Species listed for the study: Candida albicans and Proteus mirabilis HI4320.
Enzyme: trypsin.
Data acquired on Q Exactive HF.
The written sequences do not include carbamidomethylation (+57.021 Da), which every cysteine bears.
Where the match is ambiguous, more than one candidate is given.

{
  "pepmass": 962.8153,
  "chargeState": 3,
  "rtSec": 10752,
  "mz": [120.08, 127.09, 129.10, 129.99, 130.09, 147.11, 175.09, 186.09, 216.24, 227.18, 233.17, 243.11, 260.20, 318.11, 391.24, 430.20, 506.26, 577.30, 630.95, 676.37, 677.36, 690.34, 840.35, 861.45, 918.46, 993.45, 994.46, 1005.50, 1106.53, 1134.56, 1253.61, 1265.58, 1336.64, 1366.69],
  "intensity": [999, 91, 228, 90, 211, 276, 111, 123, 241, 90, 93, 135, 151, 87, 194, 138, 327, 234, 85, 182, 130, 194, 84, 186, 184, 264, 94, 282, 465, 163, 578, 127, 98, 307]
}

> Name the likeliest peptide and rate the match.
- KGDEFISSELFLLAAMESGGQVADMLK	99%

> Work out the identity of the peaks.
imm. F at 120.08, y1-18 at 129.10, y1-17 at 130.09, y1 at 147.11, int. GQ at 186.09, int. LL at 227.18, int. GGQ at 243.11, y2 at 260.20, int. ADM at 318.11, y3 at 391.24, b4 at 430.20, y4 at 506.26, y5 at 577.30, y6 at 676.37, b6 at 690.34, y8 at 861.45, y9 at 918.46, b9 at 993.45, y10 at 1005.50, b10 at 1106.53, y11 at 1134.56, b11 at 1253.61, y12 at 1265.58, y13 at 1336.64, b12 at 1366.69